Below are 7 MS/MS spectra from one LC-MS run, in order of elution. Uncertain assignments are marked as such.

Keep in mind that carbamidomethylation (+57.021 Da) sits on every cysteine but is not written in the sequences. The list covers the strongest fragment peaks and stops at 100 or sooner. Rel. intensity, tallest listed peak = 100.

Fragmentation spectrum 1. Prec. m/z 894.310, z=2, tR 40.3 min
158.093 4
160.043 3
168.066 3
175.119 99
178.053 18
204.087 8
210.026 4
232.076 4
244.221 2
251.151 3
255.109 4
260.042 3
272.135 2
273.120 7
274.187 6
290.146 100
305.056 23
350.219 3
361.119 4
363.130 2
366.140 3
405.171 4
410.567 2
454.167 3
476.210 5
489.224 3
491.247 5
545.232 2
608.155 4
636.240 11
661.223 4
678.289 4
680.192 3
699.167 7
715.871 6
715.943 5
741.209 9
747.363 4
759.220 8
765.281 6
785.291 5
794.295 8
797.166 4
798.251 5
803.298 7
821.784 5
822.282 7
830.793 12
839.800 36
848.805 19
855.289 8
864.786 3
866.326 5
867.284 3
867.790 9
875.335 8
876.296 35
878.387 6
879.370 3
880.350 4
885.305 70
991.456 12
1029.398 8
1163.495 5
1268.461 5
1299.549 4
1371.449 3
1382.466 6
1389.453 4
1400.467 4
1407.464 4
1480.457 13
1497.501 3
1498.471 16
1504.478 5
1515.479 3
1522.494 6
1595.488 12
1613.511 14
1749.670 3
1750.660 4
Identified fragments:
175.119: y1 +R
290.146: y2 +D
405.171: y3 +D
476.210: y4 +A
636.240: y5 +C
765.281: y6 +E
991.456: y8 +LL
1163.495: y10 +GD
797.166: b6
1498.471: b12
1613.511: b13 +D
158.093: y1-NH3
272.135: y2-H2O
273.120: y2-NH3
545.232: y9-NH3++
1480.457: b12-H2O
1595.488: b13-H2O
798.251: b13-H2O++
885.305: prec-H2O++
232.076: internal CA
361.119: internal ECA
Interpretation: ECCHGDLLECADDR + a calcium ion in place of two protons (+37.947 Da) (site open)
Probability: 90%

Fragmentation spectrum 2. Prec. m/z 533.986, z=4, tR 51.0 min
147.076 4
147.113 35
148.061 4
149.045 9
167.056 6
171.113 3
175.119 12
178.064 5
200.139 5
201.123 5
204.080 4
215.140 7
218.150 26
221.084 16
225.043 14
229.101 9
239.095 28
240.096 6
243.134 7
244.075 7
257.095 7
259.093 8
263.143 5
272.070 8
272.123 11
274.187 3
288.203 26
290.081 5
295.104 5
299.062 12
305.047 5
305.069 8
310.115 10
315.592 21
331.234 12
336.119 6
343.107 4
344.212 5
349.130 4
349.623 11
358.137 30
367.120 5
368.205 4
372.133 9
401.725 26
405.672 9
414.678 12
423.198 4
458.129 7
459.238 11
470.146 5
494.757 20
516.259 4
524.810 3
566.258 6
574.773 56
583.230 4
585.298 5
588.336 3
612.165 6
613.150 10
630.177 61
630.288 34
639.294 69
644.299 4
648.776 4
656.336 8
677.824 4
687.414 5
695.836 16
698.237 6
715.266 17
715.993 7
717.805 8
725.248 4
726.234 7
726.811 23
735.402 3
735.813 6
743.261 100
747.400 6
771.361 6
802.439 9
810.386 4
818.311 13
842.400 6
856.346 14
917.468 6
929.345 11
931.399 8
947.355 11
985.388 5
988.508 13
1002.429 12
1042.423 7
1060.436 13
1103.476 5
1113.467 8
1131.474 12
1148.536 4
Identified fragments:
147.113: y1 +K
218.150: y2 +A
331.234: y3 +L
687.414: y6 +RAE
344.212: y6++
802.439: y7 +D
401.725: y7++
917.468: y8 +D
459.238: y8++
988.508: y9 +A
494.757: y9++
1148.536: y10 +C
574.773: y10++
639.294: y11++ +E
695.836: y12++ +L
458.129: b3 +CCH
630.177: b5 +GD
315.592: b5++
743.261: b6 +L
372.133: b6++
856.346: b7 +L
985.388: b8 +E
200.139: y2-H2O
201.123: y2-NH3
566.258: y10-NH3++
630.288: y11-H2O++
612.165: b5-H2O
725.248: b6-H2O
715.266: a6
215.140: internal LE-CO
243.134: internal LE
272.070: internal EC-H2O
290.081: internal EC
310.115: internal HGD
423.198: internal HGDL
470.146: internal CHGD
Interpretation: CCHGDLLECADDRAELAK
Probability: 99%
Cleavages seen: 12 of 17
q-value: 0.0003
Peptide ends: one end was not made by the enzyme

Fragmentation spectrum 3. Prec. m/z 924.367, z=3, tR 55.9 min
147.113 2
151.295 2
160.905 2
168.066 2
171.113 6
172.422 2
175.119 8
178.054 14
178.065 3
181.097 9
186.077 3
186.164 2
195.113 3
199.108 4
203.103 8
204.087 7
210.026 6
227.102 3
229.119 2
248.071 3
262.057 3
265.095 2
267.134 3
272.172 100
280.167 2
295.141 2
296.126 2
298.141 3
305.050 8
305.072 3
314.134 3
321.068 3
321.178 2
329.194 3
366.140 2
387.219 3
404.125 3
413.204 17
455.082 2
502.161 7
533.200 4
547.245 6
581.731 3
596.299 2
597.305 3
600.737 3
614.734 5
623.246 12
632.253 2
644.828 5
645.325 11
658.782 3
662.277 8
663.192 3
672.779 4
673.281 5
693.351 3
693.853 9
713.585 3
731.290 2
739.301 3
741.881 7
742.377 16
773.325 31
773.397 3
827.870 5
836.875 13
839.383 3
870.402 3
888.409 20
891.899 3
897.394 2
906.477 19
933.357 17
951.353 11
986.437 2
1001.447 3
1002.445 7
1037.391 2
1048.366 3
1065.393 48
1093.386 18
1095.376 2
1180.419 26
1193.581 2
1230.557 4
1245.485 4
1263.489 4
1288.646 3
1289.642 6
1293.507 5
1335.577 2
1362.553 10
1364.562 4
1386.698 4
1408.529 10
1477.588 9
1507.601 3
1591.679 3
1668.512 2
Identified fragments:
175.119: y1 +R
272.172: y2 +P
773.325: y6
933.357: y7 +C
1093.386: y8 +C
1180.419: y9 +S
1293.507: y10 +L
1408.529: y11 +D
1507.601: y12 +V
387.219: b3 +RMV
547.245: b4 +C
662.277: b5 +D
951.353: b7 +CE
1065.393: b8 +N
533.200: b8++
581.731: b9++ +P
1263.489: b10 +T
632.253: b10++
1362.553: b11 +V
1477.588: b12 +D
739.301: b12++
1048.366: b8-NH3
1245.485: b10-H2O
623.246: b10-H2O++
672.779: b11-H2O++
1037.391: a8
171.113: internal PT-CO
181.097: internal PT-H2O
199.108: internal PT
227.102: internal PE
229.119: internal DL
248.071: internal SC
321.068: internal CC
404.125: internal CEN
413.204: internal PTVD
502.161: internal PECD
673.281: b11-H2O++ 13C
Interpretation: RMVCDCENPTVDLSCCPECDPR selected as M+1
Probability: 99%
Cleavages seen: 15 of 21
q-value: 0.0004

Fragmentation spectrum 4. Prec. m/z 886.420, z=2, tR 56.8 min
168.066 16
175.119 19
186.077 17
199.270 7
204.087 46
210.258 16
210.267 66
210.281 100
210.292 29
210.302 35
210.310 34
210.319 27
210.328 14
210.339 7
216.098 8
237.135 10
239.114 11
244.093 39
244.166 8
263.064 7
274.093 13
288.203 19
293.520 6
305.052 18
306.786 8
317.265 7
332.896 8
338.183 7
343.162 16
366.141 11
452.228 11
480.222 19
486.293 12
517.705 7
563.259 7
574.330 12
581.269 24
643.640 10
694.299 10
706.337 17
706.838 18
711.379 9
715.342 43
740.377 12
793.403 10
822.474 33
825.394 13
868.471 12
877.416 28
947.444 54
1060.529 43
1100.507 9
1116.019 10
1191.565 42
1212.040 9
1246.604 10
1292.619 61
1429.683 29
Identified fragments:
175.119: y1 +R
288.203: y2 +I
947.444: y8
1060.529: y9 +L
1191.565: y10 +M
1292.619: y11 +T
1429.683: y12 +H
715.342: y12++
244.093: b2 +NE
343.162: b3 +V
480.222: b4 +H
581.269: b5 +T
825.394: b7 +ML
706.337: y12-H2O++
563.259: b5-H2O
694.299: b6-H2O
216.098: a2
452.228: a4
877.416: prec-H2O++
237.135: internal VH
239.114: internal HT
338.183: internal VHT
706.838: y12-H2O++ 13C
Interpretation: NEVHTMLGQST[Formyl]EEIR
Probability: 65%
Alternative assignments: NEVHTMLGQS[Formyl]TEEIR 15%
The site of the modification is ambiguous.

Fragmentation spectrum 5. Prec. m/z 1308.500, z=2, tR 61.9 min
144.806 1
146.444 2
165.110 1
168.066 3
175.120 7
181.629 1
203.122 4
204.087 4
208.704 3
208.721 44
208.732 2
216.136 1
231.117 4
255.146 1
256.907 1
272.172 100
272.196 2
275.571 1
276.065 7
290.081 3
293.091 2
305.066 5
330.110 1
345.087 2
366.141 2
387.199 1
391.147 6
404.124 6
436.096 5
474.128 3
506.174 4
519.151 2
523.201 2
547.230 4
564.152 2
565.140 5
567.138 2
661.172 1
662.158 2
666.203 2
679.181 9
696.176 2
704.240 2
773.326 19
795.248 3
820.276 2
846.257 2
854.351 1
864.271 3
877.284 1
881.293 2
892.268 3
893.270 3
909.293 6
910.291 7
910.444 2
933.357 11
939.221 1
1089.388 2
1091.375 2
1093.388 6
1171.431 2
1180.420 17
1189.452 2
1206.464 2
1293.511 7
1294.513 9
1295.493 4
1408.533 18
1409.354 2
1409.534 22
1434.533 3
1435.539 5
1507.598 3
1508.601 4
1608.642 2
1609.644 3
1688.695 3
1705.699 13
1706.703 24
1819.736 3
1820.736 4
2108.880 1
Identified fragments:
175.120: y1 +R
272.172: y2 +P
387.199: y3 +D
547.230: y4 +C
773.326: y6 +PE
933.357: y7 +C
1093.388: y8 +C
1180.420: y9 +S
1293.511: y10 +L
1408.533: y11 +D
1507.598: y12 +V
1608.642: y13 +T
1705.699: y14 +P
1819.736: y15 +N
231.117: b2 +MV
391.147: b3 +C
506.174: b4 +D
666.203: b5 +C
795.248: b6 +E
909.293: b7 +N
1206.464: b10 +PTV
255.146: y2-NH3
892.268: b7-NH3
1089.388: b9-H2O
203.122: a2
881.293: a7
276.065: internal CD
290.081: internal CE
404.124: internal CEN
436.096: internal CDC
519.151: internal DCEN
565.140: internal CDCE
893.270: b7-NH3 13C
910.291: b7 13C
1294.513: y10 13C
1409.534: y11 13C
1508.601: y12 13C
1609.644: y13 13C
1706.703: y14 13C
1820.736: y15 13C
Interpretation: MVCDCENPTVDLSCCPECDPR selected as M+2
Probability: 99%
Cleavages seen: 18 of 20
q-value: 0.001

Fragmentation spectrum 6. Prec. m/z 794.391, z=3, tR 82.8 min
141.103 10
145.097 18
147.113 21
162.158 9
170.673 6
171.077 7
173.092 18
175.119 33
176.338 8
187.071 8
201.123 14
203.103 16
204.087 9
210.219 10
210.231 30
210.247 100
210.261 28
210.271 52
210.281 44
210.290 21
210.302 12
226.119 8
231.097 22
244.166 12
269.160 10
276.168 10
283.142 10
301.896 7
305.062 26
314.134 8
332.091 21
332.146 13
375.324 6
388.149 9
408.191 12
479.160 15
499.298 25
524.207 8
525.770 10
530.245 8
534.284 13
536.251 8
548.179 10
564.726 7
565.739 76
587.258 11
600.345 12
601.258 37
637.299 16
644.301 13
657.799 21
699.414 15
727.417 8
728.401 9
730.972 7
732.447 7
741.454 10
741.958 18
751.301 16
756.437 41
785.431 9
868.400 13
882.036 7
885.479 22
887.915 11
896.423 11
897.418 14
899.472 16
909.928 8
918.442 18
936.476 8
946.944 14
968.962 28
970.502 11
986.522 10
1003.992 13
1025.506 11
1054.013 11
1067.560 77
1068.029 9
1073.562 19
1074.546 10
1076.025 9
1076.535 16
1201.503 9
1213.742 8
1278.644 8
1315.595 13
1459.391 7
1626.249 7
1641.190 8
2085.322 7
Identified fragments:
175.119: y1 +R
499.298: y4 +PVQ
600.345: y5 +T
728.401: y6 +Q
785.431: y7 +G
899.472: y8 +N
970.502: y9 +A
1067.560: y10 +P
534.284: y10++
918.442: y17++
968.962: y18++ +T
1025.506: y19++ +I
1076.025: y20++ +T
231.097: b2 +TE
332.146: b3 +T
1201.503: b11
525.770: y10-NH3++
909.928: y17-NH3++
314.134: b3-H2O
203.103: a2
283.142: internal PAN
1076.535: y20++ 13C
Interpretation: TETITGFQVDAIPANGQTPVQR plus a potassium ion in place of a proton (+37.956 Da), site not determined
Probability: 90%

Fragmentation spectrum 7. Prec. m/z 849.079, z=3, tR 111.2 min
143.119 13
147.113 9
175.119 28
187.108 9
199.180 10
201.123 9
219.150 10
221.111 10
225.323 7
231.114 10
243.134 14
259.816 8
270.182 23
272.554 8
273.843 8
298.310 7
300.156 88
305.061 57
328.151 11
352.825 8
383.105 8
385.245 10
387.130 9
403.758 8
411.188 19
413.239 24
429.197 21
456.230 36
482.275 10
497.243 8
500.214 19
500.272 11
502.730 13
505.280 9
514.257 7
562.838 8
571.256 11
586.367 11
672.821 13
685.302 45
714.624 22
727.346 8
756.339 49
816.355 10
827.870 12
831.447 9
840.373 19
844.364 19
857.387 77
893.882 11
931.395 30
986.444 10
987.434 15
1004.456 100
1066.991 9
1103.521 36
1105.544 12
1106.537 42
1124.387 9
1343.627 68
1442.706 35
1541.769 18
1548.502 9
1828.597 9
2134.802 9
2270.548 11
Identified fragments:
175.119: y1 +R
456.230: y4 +SGH
571.256: y5 +D
685.302: y6 +N
756.339: y7 +A
857.387: y8 +T
429.197: y8++
1004.456: y9 +F
502.730: y9++
1103.521: y10 +V
1066.991: y19++
243.134: b2 +[Formyl]-TL
300.156: b3 +G
413.239: b4 +I
500.272: b5 +S
1343.627: b12
1442.706: b13 +V
1541.769: b14 +V
986.444: y9-H2O
987.434: y9-NH3
385.245: a4
201.123: internal IS
Interpretation: [Formyl]-TLGISPFHEFADVVFTANDSGHR
Probability: 85%
Cleavages seen: 13 of 22
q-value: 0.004

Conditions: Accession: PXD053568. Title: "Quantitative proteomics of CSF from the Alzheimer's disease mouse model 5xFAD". The sample under study is from Mus musculus. Experimental condition: material: cerebrospinal fluid. Digestion was done with trypsin. Note that the data were acquired on Q Exactive HF with HCD fragmentation.